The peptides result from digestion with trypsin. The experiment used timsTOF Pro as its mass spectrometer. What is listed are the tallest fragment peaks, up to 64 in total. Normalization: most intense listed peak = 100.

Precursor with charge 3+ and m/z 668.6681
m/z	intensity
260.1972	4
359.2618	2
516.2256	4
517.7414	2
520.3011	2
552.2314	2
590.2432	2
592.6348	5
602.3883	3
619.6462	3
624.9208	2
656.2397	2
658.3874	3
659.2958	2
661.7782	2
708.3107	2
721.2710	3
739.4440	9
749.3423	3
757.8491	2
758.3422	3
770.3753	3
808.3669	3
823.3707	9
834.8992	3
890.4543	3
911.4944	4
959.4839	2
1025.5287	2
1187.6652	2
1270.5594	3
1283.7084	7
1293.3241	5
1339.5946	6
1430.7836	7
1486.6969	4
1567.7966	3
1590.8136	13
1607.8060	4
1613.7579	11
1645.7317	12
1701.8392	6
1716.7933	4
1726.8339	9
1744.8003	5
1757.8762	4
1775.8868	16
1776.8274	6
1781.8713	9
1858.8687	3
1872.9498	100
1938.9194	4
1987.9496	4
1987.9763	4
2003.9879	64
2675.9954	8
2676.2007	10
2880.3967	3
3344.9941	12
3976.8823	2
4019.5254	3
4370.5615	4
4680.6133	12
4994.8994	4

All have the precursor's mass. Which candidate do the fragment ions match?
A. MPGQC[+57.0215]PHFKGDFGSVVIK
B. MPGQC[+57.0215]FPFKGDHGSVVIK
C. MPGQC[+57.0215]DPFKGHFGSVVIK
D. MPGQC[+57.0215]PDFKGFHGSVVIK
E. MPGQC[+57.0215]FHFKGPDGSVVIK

Candidate B: MPGQC[+57.0215]FPFKGDHGSVVIK. Counting the matched b and y ions gives 10 for A, 15 for B, 11 for C, 11 for D and 12 for E.

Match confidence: secure, 99%
What each peak is: {"1872.9498": "y17", "2003.9879": "p", "1775.8868": "y16", "1590.8136": "y14", "1645.7317": "b15", "739.4440": "y7", "823.3707": "b15²⁺", "1283.7084": "y12", "1430.7836": "y13", "1701.8392": "y15-NH3", "1744.8003": "b16", "592.6348": "y16³⁺", "1757.8762": "y16-H2O", "260.1972": "y2", "1716.7933": "a16", "911.4944": "y9", "721.2710": "b6", "602.3883": "y6", "590.2432": "int(PGQC[+57.0215]F)", "359.2618": "y3", "552.2314": "int(C[+57.0215]FPF)", "520.3011": "y10²⁺"}